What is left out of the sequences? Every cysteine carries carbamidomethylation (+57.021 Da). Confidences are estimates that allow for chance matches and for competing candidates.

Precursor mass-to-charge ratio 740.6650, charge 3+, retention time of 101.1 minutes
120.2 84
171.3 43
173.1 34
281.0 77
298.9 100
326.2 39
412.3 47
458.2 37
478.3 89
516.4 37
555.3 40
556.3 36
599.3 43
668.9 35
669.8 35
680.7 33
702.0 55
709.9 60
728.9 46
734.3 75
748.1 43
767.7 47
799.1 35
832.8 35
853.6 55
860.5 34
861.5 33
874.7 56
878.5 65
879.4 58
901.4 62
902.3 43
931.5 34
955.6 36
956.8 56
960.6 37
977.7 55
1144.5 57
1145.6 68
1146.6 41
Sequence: SPNIFFGDVVNEDDDFFDK
How sure: strong, 90%
Formula: C101H138N22O35
Theoretical neutral mass: 2218.9695 Da
Mass error: +1.7 ppm
Intensity explained: 22%
Backbone bonds with an ion: 5 of 18
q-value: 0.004
Source protein: Aldehyde dehydrogenase (aldA, A0A1S1P1Q5)
Residues: 268-286
Explained peaks: F immonium at 120.2 | b4 at 412.3 | y4 at 556.3 | b15(2+) at 832.8 | b8 at 878.5 | y7 at 901.4 | y7 13C at 902.3 | y9 at 1144.5

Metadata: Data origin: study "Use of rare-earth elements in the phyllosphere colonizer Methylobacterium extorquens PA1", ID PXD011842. Taxon: Methylorubrum extorquens PA1. Sample conditions: strain: PA1; material: bacterial cells. Peptides were produced with trypsin as the protease. How were the spectra acquired? On Orbitrap Fusion, using HCD. Fragment masses are of low resolution, good to about 0.5 m/z.